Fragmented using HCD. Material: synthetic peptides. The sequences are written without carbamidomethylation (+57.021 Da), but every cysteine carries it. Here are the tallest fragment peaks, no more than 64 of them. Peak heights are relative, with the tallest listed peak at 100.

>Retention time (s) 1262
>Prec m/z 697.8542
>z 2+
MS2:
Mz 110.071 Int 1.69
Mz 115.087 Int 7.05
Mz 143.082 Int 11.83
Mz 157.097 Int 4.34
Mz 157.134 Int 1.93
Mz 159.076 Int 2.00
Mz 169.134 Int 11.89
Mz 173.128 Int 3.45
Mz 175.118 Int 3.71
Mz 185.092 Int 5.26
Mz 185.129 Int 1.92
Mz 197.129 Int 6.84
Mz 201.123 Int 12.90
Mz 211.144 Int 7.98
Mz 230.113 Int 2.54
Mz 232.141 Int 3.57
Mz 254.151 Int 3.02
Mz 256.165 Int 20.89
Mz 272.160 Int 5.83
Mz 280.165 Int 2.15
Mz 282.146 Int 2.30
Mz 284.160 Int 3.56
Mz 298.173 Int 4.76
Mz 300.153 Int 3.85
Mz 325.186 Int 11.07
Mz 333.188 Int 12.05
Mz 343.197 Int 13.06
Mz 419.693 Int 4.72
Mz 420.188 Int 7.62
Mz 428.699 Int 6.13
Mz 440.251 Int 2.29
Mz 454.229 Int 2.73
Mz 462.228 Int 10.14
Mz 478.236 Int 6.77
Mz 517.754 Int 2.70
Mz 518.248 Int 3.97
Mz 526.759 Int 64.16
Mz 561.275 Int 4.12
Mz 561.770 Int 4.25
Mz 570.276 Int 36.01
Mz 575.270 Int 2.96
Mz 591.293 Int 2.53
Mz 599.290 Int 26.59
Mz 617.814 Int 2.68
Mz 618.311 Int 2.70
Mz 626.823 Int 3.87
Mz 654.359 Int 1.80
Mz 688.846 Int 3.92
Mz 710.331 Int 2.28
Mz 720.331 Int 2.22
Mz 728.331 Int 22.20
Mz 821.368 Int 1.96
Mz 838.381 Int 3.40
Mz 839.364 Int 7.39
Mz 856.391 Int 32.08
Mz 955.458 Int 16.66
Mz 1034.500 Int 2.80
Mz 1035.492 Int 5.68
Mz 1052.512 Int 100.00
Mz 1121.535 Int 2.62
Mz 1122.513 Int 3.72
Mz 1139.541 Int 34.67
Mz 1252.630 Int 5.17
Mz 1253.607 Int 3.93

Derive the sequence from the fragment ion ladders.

The precursor is at m/z 697.8542, its charge is 2+, and its neutral mass is 1393.694 Da.

y series, read from the C-terminus, starting from water plus a proton (19.018):
y1 175.118: +156.100 = R
y2 232.141: +57.023 = G
y3 333.188: +101.047 = T
y4 462.228: +129.040 = E
y5 599.290: +137.062 = H
y6 728.331: +129.041 = E
y7 856.391: +128.060 = Q
y8 955.458: +99.067 = V
y9 1052.512: +97.054 = P
y10 1139.541: +87.029 = S
y11 1252.630: +113.089 = L/I
Difference between MH+ and the last y ion: 142.07 = tentatively A + A

The b-ion series, read from the N-terminus, with a start of 1.007 (one proton):
b2 143.082: +142.075 = tentatively A + A
b3 256.165: +113.083 = L/I
b4 343.197: +87.032 = S
b5 440.251: +97.054 = P

Together the steps give <gap 142.075>LSPVQEHETGR, with each open stretch written as its mass. L stands for leucine or isoleucine, which have the same mass.

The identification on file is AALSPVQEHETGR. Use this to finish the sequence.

142.075: AA, 142.074 by calculation
Whole peptide: calculated 1393.695 Da, measured 1393.694.

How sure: 0.99
Annotated peaks: 1052.51 -> y_9, 526.76 -> y_9²⁺, 570.28 -> y_10²⁺, 1139.54 -> y_10, 856.39 -> y_7, 599.29 -> y_5, 728.33 -> y_6, 256.17 -> b_3, 955.46 -> y_8, 343.20 -> b_4, 201.12 -> int. LS, 333.19 -> y_3, 169.13 -> int. PV-CO, 143.08 -> b_2, 325.19 -> b_4-H2O, 462.23 -> y_4, 420.19 -> y_7-NH3²⁺, 839.36 -> y_7-NH3, 115.09 -> a_2, 197.13 -> int. PV, 478.24 -> y_8²⁺, 428.70 -> y_7²⁺, 272.16 -> int. ALS, 1035.49 -> y_9-NH3, 185.09 -> int. SP, 1252.63 -> y_11, 298.17 -> int. LSP, 419.69 -> y_7-H2O²⁺, 157.10 -> int. SP-CO, 561.28 -> y_10-H2O²⁺, 518.25 -> y_9-NH3²⁺, 688.85 -> parent-H2O²⁺, 626.82 -> y_11²⁺, 1122.51 -> y_10-NH3, 175.12 -> y_1, 232.14 -> y_2, 284.16 -> int. SPV, 173.13 -> int. LS-CO, 838.38 -> y_7-H2O, 254.15 -> int. ALS-H2O, 1034.50 -> y_9-H2O, 454.23 -> int. PVQE, 517.75 -> y_9-H2O²⁺, 618.31 -> y_11-H2O²⁺ M+1, 617.81 -> y_11-H2O²⁺, 1121.54 -> y_10-H2O, 440.25 -> b_5, 720.33 -> int. PVQEHE, 280.17 -> int. LSP-H2O, 159.08 -> int. TG, 157.13 -> int. AL-CO, 185.13 -> int. AL, 110.07 -> imm. H